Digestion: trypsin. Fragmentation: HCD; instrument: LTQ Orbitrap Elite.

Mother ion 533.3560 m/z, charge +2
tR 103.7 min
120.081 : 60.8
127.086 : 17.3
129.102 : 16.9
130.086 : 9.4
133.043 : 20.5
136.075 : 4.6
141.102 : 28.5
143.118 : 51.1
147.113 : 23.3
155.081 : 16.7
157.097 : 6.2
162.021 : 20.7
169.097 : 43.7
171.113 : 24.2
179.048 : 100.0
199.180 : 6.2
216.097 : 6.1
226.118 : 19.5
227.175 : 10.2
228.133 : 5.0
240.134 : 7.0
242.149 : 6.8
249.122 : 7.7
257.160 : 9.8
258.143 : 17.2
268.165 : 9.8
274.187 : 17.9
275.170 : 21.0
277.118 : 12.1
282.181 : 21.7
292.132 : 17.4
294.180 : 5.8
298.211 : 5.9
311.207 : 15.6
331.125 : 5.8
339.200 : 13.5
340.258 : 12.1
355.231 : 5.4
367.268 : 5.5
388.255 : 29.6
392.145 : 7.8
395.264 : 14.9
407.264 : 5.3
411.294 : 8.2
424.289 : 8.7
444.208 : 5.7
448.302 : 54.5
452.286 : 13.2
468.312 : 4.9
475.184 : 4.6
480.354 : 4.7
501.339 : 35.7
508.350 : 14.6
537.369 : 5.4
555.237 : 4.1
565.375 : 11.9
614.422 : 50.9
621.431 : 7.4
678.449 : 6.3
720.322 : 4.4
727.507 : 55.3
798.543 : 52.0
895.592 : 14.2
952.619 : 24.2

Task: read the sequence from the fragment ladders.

The neutral mass calculated from the precursor m/z 533.3560 and charge 2+ is 1064.697 Da.

y series, read from the C-terminus, starting from water plus a proton (19.018):
y1 147.113: +128.095 = K
y2 275.170: +128.057 = Q
y3 388.255: +113.085 = L/I
y4 501.339: +113.084 = L/I
y5 614.422: +113.083 = L/I
y6 727.507: +113.085 = L/I
y7 798.543: +71.036 = A
y8 895.592: +97.049 = P
y9 952.619: +57.027 = G
Between the last y ion and the whole peptide (MH+): 113.09 = L/I

Take a proton (1.007) as the start and read the b series from the N-terminus:
b2 171.113: +170.106 = a mass that would fit A + V, or G + L/I
b3 268.165: +97.052 = P
b4 339.200: +71.035 = A
b5 452.286: +113.086 = L/I
b6 565.375: +113.089 = L/I
b7 678.449: +113.074 = L/I
Final b -> MH+ less water: 369.25 = a gap (residues unknown)

Sequence matched: LGPALLLLQK (theoretical mass 1064.696 Da). The mass differences alone cannot distinguish L from I.

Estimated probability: 0.99
Peak identities: 127.086 is int GP-CO, 129.102 is y1-H2O, 130.086 is y1-NH3, 141.102 is int PA-CO, 143.118 is a2, 147.113 is y1, 155.081 is int GP, 169.097 is int PA, 171.113 is b2, 199.180 is int LL-CO, 226.118 is int GPA, 227.175 is int LL, 242.149 is int LQ, 257.160 is y2-H2O, 258.143 is y2-NH3, 268.165 is b3, 275.170 is y2, 282.181 is int PAL, 298.211 is int ALL, 311.207 is a4, 339.200 is b4, 340.258 is int LLL, 355.231 is int LLQ, 388.255 is y3, 395.264 is int PALL, 411.294 is int ALLL, 424.289 is a5, 448.302 is y8²⁺, 452.286 is b5, 501.339 is y4, 508.350 is int PALLL, 565.375 is b6, 614.422 is y5, 621.431 is int PALLLL, 678.449 is b7, 727.507 is y6, 798.543 is y7, 895.592 is y8, 952.619 is y9